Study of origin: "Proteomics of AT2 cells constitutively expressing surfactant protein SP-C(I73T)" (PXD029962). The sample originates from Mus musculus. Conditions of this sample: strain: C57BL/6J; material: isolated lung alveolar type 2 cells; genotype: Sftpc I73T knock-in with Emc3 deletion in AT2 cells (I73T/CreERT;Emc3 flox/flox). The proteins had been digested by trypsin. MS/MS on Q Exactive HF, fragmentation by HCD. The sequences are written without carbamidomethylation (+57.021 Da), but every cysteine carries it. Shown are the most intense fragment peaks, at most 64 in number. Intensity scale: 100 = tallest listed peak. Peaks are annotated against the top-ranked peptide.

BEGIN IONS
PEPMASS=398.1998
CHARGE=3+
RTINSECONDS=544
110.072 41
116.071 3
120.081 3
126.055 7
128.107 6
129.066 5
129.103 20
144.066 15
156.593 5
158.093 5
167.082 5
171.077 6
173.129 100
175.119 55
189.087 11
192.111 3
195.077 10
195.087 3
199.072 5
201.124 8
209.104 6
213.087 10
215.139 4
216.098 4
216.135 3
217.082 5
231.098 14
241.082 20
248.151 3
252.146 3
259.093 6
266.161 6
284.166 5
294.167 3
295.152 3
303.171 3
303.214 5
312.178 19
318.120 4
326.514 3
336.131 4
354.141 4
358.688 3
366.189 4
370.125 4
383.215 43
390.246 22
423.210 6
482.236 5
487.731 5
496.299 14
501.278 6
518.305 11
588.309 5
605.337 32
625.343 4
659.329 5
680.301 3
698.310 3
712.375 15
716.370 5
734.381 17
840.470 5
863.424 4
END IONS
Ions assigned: y1 = 175.12, y2 = 303.21, y3 = 390.25, y4 = 518.31, y5 = 605.34, y5++ = 303.17, y6 = 734.38, y7 = 863.42, b2 = 201.12, y1-NH3 = 158.09, y4-NH3 = 501.28, y5-NH3 = 588.31, y5-H2O++ = 294.17, y6-H2O = 716.37, y6-H2O++ = 358.69, y7-H2O++ = 423.21, y8-H2O++ = 487.73, a2 = 173.13, ES-CO internal = 189.09, ES-H2O internal = 199.07, SQ internal = 216.10, SK internal = 216.14, ES internal = 217.08, EE-CO internal = 231.10, EE-H2O internal = 241.08, EE internal = 259.09
Possible identities:
* SLEEESQSKR | 99%
Chemical formula: C47H81N15O21
Calculated monoisotopic mass: 1191.5731 Da
Error: +3.7 ppm
Explained intensity: 54%
Cleavages seen: 8 of 9
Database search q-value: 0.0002
From protein: Periplakin (Ppl, Q9R269)
Location: 1521-1530
Organism: Mus musculus